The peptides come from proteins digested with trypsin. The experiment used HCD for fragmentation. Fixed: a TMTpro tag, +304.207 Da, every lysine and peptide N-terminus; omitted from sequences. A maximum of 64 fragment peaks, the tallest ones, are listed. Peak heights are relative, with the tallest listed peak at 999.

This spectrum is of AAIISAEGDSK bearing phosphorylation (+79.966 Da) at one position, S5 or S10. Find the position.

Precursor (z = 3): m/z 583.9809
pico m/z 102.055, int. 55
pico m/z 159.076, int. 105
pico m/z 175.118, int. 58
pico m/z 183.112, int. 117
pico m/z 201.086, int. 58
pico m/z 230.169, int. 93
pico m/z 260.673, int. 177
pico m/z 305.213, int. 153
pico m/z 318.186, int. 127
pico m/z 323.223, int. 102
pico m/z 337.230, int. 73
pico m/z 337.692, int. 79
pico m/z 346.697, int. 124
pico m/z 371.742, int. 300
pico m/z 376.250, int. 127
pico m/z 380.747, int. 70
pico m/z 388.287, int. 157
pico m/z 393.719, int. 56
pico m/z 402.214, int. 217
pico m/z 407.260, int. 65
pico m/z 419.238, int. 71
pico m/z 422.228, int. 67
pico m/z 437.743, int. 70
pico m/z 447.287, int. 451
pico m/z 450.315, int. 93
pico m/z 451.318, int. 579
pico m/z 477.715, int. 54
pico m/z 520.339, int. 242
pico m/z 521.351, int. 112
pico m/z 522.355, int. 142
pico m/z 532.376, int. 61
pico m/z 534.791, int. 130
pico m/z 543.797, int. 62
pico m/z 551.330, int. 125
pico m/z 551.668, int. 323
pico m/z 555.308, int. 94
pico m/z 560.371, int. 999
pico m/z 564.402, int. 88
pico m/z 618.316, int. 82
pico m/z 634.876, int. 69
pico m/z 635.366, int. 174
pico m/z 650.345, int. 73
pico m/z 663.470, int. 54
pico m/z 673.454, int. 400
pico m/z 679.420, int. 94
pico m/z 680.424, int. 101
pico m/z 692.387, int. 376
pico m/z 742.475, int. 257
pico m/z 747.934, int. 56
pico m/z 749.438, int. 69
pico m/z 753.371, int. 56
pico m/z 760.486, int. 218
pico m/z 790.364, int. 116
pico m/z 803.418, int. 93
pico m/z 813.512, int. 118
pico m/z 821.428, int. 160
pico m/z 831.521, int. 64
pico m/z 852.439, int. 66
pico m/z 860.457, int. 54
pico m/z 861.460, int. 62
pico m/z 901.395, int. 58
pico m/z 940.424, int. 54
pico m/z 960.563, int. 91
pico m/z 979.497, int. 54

It is S10, and not S5, that fits b5+ at 760.486, y4+ at 790.364 and b7+ at 960.563. The modification sits at S10, so the peptide is AAIISAEGDS(ph)K.

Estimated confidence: confident
Peaks accounted for: 102.055 immonium E, 159.076 int SA, 201.086 int AE, 260.673 y2-H3PO4++, 305.213 tag ion, 318.186 y3-H3PO4++, 346.697 y4-H3PO4++, 376.250 b1+, 447.287 b2+, 451.318 y1+, 520.339 y2-H3PO4+, 532.376 a3+, 560.371 b3+, 618.316 y2+, 635.366 y3-H3PO4+, 673.454 b4+, 692.387 y4-H3PO4+, 742.475 b5-H2O+, 760.486 b5+, 790.364 y4+, 813.512 b6-H2O+, 821.428 y5-H3PO4+, 831.521 b6+, 901.395 y5-H2O+, 960.563 b7+, 979.497 y7-H3PO4+